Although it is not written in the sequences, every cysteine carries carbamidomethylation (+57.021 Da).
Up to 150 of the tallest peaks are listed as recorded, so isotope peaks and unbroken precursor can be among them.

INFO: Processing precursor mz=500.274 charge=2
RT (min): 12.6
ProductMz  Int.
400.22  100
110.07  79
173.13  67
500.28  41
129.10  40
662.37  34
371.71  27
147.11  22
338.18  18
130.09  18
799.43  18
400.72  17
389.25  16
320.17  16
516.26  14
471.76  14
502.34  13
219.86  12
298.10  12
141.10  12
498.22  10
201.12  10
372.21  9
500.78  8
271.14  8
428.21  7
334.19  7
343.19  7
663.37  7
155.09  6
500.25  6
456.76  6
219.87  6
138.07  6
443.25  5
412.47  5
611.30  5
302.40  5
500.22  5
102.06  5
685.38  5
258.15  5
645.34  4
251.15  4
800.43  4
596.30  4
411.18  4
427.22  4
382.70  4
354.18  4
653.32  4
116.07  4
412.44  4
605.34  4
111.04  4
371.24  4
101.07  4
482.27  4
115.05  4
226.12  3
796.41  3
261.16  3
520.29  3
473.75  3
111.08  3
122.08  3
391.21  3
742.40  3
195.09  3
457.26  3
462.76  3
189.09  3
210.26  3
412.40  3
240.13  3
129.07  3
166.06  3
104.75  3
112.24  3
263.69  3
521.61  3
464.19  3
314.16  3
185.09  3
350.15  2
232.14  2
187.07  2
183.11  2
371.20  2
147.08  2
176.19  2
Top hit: SLHCLK(gg)K
Estimated probability: 0.99
Modified residues: a diglycine remnant of ubiquitin on K6
Chemical formula: C42H74N14O12S
Monoisotopic mass: 998.5331 Da
Bonds covered: 6 of 6
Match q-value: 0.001
From protein: Superkiller complex protein 3 (SKIC3, Q6PGP7)
Order not shown by the fragments: none
Identified fragments:
110.07  Imm-H
111.08  Imm-H M+1
129.10  y1-H2O
130.09  y1-NH3
147.11  y1
173.13  a2
183.11  b2-H2O
201.12  b2
251.15  int. LH
298.10  int. HC
320.17  b3-H2O
338.18  b3
371.24  y2-H2O
389.25  y2
400.22  y5(2+)
400.72  y5(2+) M+1
411.18  int. LHC
427.22  b6(2+)
456.76  y6(2+)
457.26  y6(2+) M+1
498.22  b4
502.34  y3
516.26  int. CLK(gg)
611.30  b5
645.34  y4-NH3
653.32  int. HCLK(gg)
662.37  y4
663.37  y4 M+1
799.43  y5
800.43  y5 M+1

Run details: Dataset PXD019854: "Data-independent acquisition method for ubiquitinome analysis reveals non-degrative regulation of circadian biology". This sample is of Homo sapiens origin. Experimental condition: strain: U2OS; material: cells; treatment: MG132 (proteasome inhibitor); dose: 10 µM; time: 4 h; medium: DMEM with 10% fetal bovine serum; extract: diGly (K-ε-GG) antibody enrichment; fraction: pool P1. Digestion protease: trypsin. Spectra were acquired by HCD fragmentation; the instrument was Q Exactive.